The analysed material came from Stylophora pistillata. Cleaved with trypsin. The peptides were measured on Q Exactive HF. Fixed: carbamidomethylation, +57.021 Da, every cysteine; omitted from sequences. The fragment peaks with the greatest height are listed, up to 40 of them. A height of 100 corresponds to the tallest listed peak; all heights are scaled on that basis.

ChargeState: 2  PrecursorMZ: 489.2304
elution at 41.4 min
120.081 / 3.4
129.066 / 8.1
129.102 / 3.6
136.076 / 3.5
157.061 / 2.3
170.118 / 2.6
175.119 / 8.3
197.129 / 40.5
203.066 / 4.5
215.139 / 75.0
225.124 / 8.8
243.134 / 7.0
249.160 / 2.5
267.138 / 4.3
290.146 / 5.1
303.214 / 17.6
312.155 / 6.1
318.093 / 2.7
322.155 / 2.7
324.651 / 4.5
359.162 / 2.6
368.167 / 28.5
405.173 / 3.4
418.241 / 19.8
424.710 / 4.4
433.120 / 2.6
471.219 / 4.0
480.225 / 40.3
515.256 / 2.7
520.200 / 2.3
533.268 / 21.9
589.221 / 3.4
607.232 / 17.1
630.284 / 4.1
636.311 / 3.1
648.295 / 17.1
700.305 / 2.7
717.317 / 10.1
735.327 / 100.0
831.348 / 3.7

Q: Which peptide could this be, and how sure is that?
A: EISDDDRK
Confidence: firm, 99%

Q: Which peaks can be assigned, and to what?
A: [(303.214, "y2"), (418.241, "y3"), (533.268, "y4"), (267.138, "y4²⁺"), (648.295, "y5"), (324.651, "y5²⁺"), (735.327, "y6"), (368.167, "y6²⁺"), (424.710, "y7²⁺"), (243.134, "b2"), (831.348, "b7"), (129.102, "y1-H2O"), (515.256, "y4-H2O"), (630.284, "y5-H2O"), (717.317, "y6-H2O"), (359.162, "y6-H2O²⁺"), (225.124, "b2-H2O"), (312.155, "b3-H2O"), (215.139, "a2"), (480.225, "precursor-H2O²⁺"), (203.066, "internal-SD"), (318.093, "internal-SDD"), (433.120, "internal-SDDD")]

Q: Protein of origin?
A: Uncharacterized protein (AWC38_SpisGene4534, A0A2B4SQ90), residues 232 to 239; it is shared, with other genes numbering 2.

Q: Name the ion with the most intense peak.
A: The ion y6 gives the peak at m/z 735.327; it corresponds to the last 6 residues (SDDDRK), charge 1+.

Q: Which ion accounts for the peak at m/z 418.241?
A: Ion: y3. m/z: 418.241. Corresponds to the last 3 residues (DRK), charge 1+.